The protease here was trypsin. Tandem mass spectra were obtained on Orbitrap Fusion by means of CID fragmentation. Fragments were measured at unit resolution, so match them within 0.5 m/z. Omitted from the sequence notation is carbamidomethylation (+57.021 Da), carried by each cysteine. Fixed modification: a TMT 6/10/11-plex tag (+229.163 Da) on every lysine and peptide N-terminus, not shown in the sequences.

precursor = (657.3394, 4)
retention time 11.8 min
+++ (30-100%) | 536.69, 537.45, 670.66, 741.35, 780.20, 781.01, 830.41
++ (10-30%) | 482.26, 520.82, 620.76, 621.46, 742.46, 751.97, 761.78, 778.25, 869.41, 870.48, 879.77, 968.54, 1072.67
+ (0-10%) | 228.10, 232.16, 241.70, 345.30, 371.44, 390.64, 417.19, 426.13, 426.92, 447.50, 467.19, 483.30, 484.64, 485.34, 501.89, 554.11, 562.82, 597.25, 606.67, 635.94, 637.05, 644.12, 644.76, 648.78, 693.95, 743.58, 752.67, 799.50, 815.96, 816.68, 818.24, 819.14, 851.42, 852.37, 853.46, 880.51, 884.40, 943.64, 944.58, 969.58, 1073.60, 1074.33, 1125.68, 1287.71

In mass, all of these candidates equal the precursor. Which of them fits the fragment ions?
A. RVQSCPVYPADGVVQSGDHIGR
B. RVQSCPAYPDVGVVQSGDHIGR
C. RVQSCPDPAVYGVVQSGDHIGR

RVQSCPDPAVYGVVQSGDHIGR, listed as C.

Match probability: 99%
Peak identities: {"232.16": "y2", "345.30": "y3", "482.26": "y4", "241.70": "y4(2+)", "597.25": "y5", "741.35": "y7", "869.41": "y8", "968.54": "y9", "562.82": "y11(2+)", "1287.71": "y12", "693.95": "y13(2+)", "778.25": "y15(2+)", "485.34": "b2", "1072.67": "b7", "536.69": "b7(2+)", "620.76": "b9(2+)", "670.66": "b10(2+)", "751.97": "b11(2+)", "780.20": "b12(2+)", "830.41": "b13(2+)", "879.77": "b14(2+)", "943.64": "b15(2+)", "761.78": "b19(3+)", "799.50": "b20(3+)", "851.42": "y8-H2O", "852.37": "y8-NH3", "483.30": "y4 M+1", "742.46": "y7 M+1", "870.48": "y8 M+1", "969.58": "y9 M+1", "1073.60": "b7 M+1"}